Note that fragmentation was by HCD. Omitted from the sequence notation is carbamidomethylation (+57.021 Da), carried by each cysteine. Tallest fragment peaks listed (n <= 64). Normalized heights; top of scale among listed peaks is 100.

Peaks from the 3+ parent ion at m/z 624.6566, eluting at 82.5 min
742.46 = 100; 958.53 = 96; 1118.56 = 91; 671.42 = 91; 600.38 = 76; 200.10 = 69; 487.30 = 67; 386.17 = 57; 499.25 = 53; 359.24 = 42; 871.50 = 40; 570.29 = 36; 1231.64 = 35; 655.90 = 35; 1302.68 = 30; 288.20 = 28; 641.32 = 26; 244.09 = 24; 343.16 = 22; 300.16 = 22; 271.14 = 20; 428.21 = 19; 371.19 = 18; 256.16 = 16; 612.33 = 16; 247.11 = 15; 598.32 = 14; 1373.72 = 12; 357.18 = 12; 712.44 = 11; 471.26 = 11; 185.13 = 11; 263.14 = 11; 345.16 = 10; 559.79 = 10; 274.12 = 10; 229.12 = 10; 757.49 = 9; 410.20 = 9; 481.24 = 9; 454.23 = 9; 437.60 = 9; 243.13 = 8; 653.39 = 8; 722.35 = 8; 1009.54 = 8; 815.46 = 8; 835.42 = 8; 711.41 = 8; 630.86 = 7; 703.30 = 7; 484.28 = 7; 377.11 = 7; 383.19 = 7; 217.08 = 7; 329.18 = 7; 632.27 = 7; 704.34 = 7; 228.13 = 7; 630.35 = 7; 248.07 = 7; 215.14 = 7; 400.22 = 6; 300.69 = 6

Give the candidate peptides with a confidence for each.
(carb)-VGADLAALCSEAALQAIR
Estimated probability: 0.99

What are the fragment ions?
y7 (742.46); y9 (958.53); y10 (1118.56); y6 (671.42); y5 (600.38); b2 (200.10); y4 (487.30); b4 (386.17); b5 (499.25); y3 (359.24); y8 (871.50); b6 (570.29); y11 (1231.64); y12 (1302.68); y2 (288.20); b7 (641.32); int(GAD) (244.09); int(ADL) (300.16); b3 (271.14); int(ADLA) (371.19); int(LAA) (256.16); y13 (1373.72); int(GADL) (357.18); y9-NH3^2+ (471.26); int(LA) (185.13); int(ALC) (345.16); y10^2+ (559.79); int(LC) (274.12); int(DL) (229.12); b5-H2O (481.24); int(CSE) (377.11); int(SE) (217.08); int(CS) (248.07); y5^2+ (300.69)

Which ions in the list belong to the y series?
y2, y3, y4, y5, y6, y7, y8, y9, y10, y11, y12 and y13.

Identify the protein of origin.
Transitional endoplasmic reticulum ATPase (VCP, P55072), residues 407 to 424.

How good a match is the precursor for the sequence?
Theoretical m/z 624.6596; mass error -4.9 ppm.